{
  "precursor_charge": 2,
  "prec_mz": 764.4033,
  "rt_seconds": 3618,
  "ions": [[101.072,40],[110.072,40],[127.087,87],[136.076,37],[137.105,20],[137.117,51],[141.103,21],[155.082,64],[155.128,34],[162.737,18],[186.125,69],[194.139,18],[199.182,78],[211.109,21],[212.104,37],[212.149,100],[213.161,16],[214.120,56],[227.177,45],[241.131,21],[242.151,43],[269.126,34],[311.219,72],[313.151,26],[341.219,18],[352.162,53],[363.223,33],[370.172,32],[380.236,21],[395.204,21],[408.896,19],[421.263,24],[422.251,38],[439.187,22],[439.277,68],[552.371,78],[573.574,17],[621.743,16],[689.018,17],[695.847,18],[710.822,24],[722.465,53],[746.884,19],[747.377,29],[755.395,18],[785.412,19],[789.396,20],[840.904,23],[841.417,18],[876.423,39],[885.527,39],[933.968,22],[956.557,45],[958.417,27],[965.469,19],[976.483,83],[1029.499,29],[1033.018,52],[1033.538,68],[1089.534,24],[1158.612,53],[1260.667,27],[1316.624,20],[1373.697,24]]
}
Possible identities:
1. GPGGTSDAYAVIQVGK[+8.0142]: firm, 99%
Elemental formula: C60[13C]6H106N16[15N]2O23; Calculated monoisotopic mass: 1526.7820 Da; Backbone bonds with an ion: 11 of 15; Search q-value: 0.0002; Protein match: Rab11 family-interacting protein 1 (RAB11FIP1, Q6WKZ4); Position in protein: 34-49; Taxon: Homo sapiens; Measured neutral mass: 1526.792 Da; Order taken from the database: G1-P2, S6-D7, A10-I12
Assigned peaks: imm. Q = 101.072, a2 = 127.087, imm. Y = 136.076, y1-H2O = 137.117, b2 = 155.082, y1 = 155.128, y2-H2O = 194.139, b3 = 212.104, y2 = 212.149, VI internal = 213.161, a4 = 241.131, IQ internal = 242.151, b4 = 269.126, y3 = 311.219, PGGT internal = 313.151, VIQ internal = 341.219, b5-H2O = 352.162, b5 = 370.172, y4-H2O = 421.263, y4-NH3 = 422.251, b6-H2O = 439.187, y4 = 439.277, y7 = 722.465, precursor-H2O++ = 755.395, y8 = 885.527, y9 = 956.557, b11-H2O = 958.417, b12 = 1089.534, y11 = 1158.612, b14 = 1316.624, b15 = 1373.697

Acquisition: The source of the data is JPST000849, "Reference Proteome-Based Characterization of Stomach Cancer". Sample: Homo sapiens. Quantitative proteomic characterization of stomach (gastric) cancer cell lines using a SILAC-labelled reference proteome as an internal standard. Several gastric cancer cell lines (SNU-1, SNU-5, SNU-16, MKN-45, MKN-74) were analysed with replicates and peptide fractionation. The sample: strain: SNU-16; material: cells; health: stomach cancer; fraction: fraction 6. The digest was prepared with trypsin. Spectra from Q Exactive, fragmentation method HCD.